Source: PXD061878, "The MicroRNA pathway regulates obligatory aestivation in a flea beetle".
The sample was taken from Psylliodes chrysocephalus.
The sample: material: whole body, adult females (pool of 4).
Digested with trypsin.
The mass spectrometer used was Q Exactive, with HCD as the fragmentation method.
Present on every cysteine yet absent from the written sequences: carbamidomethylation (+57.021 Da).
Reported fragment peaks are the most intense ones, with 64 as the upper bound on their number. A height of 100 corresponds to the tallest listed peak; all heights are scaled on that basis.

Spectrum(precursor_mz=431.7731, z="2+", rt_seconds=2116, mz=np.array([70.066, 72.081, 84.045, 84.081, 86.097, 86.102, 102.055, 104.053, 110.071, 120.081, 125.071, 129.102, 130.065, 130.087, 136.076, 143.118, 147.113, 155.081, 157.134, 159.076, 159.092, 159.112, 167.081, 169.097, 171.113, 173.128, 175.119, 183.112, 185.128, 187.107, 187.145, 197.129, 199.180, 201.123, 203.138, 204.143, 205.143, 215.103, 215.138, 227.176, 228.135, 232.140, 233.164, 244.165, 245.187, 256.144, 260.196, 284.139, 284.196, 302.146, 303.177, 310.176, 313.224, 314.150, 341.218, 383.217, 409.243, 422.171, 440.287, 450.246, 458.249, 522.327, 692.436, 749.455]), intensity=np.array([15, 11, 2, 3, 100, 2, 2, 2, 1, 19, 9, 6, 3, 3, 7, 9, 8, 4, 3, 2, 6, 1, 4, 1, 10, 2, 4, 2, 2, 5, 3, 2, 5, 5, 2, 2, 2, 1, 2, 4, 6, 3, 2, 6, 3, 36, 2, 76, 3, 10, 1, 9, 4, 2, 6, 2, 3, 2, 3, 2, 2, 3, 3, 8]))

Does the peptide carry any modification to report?
No modifications to list.

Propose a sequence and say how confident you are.
LGGILVYK
Posterior probability: 99%
Competing matches: nothing close

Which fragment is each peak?
mz,ion
147.113,y1
310.176,y2
409.243,y3
522.327,y4
692.436,y6
749.455,y7
171.113,b2
228.135,b3
341.218,b4
129.102,y1-18
130.087,y1-17
143.118,a2
313.224,a4
284.196,internal GIL
72.081,Imm-V
84.081,Imm-K-17
86.097,Imm-L/I
136.076,Imm-Y

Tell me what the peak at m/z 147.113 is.
The peak at m/z 147.113 is assigned to y1, which represents the last residue (K), charge 1+.